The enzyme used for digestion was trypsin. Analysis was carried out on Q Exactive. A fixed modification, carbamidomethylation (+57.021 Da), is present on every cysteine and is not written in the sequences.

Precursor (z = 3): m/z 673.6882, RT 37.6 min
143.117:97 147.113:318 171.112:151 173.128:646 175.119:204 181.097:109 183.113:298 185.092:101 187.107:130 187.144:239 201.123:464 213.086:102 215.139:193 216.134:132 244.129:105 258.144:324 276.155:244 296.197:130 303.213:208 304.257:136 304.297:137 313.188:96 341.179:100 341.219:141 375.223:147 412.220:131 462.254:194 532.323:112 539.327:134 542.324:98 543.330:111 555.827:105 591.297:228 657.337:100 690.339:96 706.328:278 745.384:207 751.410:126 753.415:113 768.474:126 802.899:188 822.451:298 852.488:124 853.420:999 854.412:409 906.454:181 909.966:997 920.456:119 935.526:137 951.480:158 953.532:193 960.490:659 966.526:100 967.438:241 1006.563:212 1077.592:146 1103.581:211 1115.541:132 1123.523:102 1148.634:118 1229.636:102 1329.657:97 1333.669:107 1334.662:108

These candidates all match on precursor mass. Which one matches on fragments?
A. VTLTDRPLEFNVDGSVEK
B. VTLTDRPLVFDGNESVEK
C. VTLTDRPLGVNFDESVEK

Answer: C

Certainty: 99%
Peak annotations:
int LG-CO	143.117
y1	147.113
int LG	171.112
a2	173.128
b2-H2O	183.113
int SV	187.107
int TL-CO	187.144
b2	201.123
int TL	215.139
y2-H2O	258.144
y2	276.155
b3-H2O	296.197
y3	375.223
y4	462.254
y5	591.297
y6	706.328
y13^2	745.384
y14^2	802.899
y15^2	853.420
y16^2	909.966
b9-H2O	935.526
y17-H2O^2	951.480
b9	953.532
y17^2	960.490
y8	967.438
y10	1123.523
b11-H2O	1148.634
y12	1333.669
y12 13C	1334.662